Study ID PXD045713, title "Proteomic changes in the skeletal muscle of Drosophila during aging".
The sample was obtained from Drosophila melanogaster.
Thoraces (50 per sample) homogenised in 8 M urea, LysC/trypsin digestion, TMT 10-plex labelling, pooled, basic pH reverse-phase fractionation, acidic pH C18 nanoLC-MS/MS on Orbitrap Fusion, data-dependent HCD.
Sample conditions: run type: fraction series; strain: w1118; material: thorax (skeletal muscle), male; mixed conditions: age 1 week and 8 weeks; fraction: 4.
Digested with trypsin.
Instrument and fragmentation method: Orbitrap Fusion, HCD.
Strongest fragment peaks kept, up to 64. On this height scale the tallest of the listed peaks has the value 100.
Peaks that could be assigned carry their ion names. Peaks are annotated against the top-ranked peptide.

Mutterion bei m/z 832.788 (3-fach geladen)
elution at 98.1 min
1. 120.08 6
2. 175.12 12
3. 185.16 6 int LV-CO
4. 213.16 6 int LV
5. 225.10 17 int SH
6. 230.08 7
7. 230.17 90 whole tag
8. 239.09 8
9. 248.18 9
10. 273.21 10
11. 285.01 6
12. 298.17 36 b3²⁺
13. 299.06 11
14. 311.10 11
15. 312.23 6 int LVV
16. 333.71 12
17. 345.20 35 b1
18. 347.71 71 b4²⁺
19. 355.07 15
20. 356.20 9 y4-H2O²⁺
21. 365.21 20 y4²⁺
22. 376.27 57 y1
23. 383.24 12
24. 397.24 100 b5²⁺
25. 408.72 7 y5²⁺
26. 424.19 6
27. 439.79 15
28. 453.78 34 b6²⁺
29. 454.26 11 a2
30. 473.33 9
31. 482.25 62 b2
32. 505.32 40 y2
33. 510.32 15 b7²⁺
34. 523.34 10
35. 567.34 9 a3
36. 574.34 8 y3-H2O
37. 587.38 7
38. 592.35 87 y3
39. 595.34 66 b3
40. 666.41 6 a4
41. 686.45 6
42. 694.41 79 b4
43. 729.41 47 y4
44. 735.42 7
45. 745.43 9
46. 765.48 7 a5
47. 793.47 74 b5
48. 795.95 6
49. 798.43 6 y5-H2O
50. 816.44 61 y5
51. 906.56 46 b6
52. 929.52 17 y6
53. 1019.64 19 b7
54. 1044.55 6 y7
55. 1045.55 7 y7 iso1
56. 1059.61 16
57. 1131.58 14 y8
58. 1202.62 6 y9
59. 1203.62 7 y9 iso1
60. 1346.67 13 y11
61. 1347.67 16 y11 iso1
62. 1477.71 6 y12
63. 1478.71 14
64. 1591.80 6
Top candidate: [TMT6plex]-DHLVVILMGSASDISHSEK[TMT6plex] [0.99]
Calculated monoisotopic mass: 2495.3460 Da | Matched intensity: 84% | Bonds covered: 17 of 18 | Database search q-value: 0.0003 | Protein's organism: Drosophila melanogaster